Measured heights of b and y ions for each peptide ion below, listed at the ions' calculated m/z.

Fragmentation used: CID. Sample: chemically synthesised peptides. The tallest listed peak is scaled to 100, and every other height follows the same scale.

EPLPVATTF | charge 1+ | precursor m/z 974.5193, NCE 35
[
439.219,3 y4
536.308,6 b5
607.345,15 b6
635.340,100 y6
708.393,18 b7
748.424,17 y7
809.440,21 b8
845.477,1 y8
]

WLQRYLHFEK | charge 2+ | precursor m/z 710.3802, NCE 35
[
276.155,5 y2
300.171,3 b2
423.224,23 y3
428.229,2 b3
430.742,2 b6++
496.769,1 y7++
499.272,33 b7++
560.283,24 y4
572.806,40 b8++
584.330,10 b4
617.341,7 y9++
637.327,100 b9++
673.367,11 y5
747.394,9 b5
836.430,7 y6
860.478,39 b6
992.531,7 y7
997.537,50 b7
1120.590,10 y8
1144.605,28 b8
1233.674,1 y9
1273.648,6 b9
]

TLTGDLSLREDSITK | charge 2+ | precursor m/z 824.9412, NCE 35
[
248.160,12 y2
316.187,3 b3
361.245,3 y3
448.277,50 y4
488.235,8 b5
524.785,2 y9++
563.304,12 y5
581.327,36 y10++
601.319,6 b6
638.841,3 y11++
644.823,8 b12++
667.352,15 y12++
688.351,4 b7
692.346,13 y6
701.365,3 b13++
717.875,89 y13++
751.888,5 b14++
774.417,6 y14++
801.435,6 b8
848.447,12 y7
957.536,11 b9
961.531,11 y8
1048.563,28 y9
1086.579,19 b10
1161.647,37 y10
1201.606,100 b11
1276.674,5 y11
1288.638,23 b12
1333.696,13 y12
1401.722,61 b13
1434.743,19 y13
1502.770,23 b14
]

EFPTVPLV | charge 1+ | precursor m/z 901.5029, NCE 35
[
328.223,31 y3
374.171,2 b3
427.292,9 y4
528.339,11 y5
574.287,100 b5
625.392,38 y6
671.340,2 b6
784.424,18 b7
]

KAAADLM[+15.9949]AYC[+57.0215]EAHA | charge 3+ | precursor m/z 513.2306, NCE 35
[
171.610,2 b4++
200.139,5 b2
227.114,9 y2
229.124,2 b5++
271.176,2 b3
285.666,5 b6++
294.116,10 y5++
298.151,10 y3
342.214,11 b4
359.184,80 b7++
375.647,27 y6++
394.702,27 b8++
411.166,35 y7++
427.194,23 y4
457.241,23 b5
476.234,47 b9++
484.684,68 y8++
541.226,20 y9++
556.249,20 b10++
570.325,34 b6
587.224,100 y5
598.739,8 y10++
620.770,7 b11++
656.289,16 b12++
669.776,18 y12++
705.295,8 y13++
717.360,30 b7
724.818,26 b13++
750.288,40 y6
788.397,26 b8
821.325,45 y7
951.460,5 b9
]

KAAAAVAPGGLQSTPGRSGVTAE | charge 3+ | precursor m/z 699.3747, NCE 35
[
219.098,4 y2
320.145,12 y3
413.251,1 b5
437.225,26 y9++
454.272,6 b11++
476.235,2 y5
487.749,5 y10++
512.319,9 b6
518.301,6 b12++
531.265,5 y11++
561.817,11 b13++
563.267,10 y6
583.356,5 b7
595.294,12 y12++
612.341,65 b14++
689.378,2 b16++
708.857,2 y15++
719.368,3 y7
737.430,1 b9
757.384,4 y16++
767.428,16 b17++
776.390,2 y8
792.902,6 y17++
794.452,3 b10
810.944,6 b18++
839.455,6 b19++
873.442,100 y9
888.989,100 b20++
907.536,5 b11
939.513,48 b21++
948.992,6 y21++
974.490,13 y10
975.032,42 b22++
984.511,5 y22++
1035.595,4 b12
1061.522,9 y11
1122.627,2 b13
1223.674,11 b14
]

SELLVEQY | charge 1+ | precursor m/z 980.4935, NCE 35
[
310.140,5 y2
330.166,15 b3
439.182,11 y3
443.250,25 b4
538.251,18 y4
542.318,71 b5
651.335,14 y5
671.361,73 b6
764.419,31 y6
799.420,100 b7
]

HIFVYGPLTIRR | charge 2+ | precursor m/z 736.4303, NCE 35
[
251.150,47 b2
331.220,7 y2
359.190,7 b6++
378.248,7 y6++
398.219,20 b3
407.716,7 b7++
444.304,7 y3
464.258,10 b8++
488.290,7 y8++
497.287,37 b4
514.782,7 b9++
537.825,10 y9++
545.352,13 y4
571.324,17 b10++
611.359,100 y10++
649.374,13 b11++
658.436,23 y5
660.350,40 b5
667.901,43 y11++
717.372,43 b6
755.489,20 y6
812.510,53 y7
814.425,3 b7
927.509,10 b8
975.573,43 y8
1074.642,17 y9
1141.641,7 b10
1221.710,47 y10
1297.742,70 b11
1334.794,7 y11
]

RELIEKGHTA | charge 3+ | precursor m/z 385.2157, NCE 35
[
191.103,17 y2
256.663,4 b4++
286.151,6 b2
321.664,15 y6++
328.162,3 y3
399.235,24 b3
434.748,3 y8++
482.272,100 b8++
512.319,20 b4
513.278,15 y5
532.796,7 b9++
641.362,13 b5
642.321,11 y6
]

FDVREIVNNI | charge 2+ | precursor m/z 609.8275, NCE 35
[
246.145,15 y2
263.103,6 b2
360.188,34 y3
362.171,1 b3
430.237,1 b7++
459.256,29 y4
478.780,6 y8++
487.259,12 b8++
518.272,12 b4
536.293,28 y9++
544.280,60 b9++
572.340,4 y5
647.315,6 b5
701.383,4 y6
760.399,68 b6
857.484,4 y7
859.467,100 b7
956.552,7 y8
973.510,37 b8
1071.579,4 y9
1087.553,9 b9
]

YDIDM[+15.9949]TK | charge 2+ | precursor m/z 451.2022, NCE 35
[
147.113,1 y1
248.160,2 y2
279.098,47 b2
312.157,2 y5++
392.182,5 b3
395.196,5 y3
507.209,3 b4
510.223,35 y4
623.307,100 y5
738.334,21 y6
]

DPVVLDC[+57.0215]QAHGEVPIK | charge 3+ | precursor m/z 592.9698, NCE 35
[
213.087,3 b2
312.155,29 b3
357.250,2 y3
390.224,1 y7++
411.224,22 b4
456.318,3 y4
489.772,1 y9++
524.308,9 b5
568.264,1 b10++
569.787,11 y10++
627.301,35 y11++
639.335,3 b6
683.843,100 y12++
733.377,73 y13++
779.441,1 y7
782.911,31 y14++
]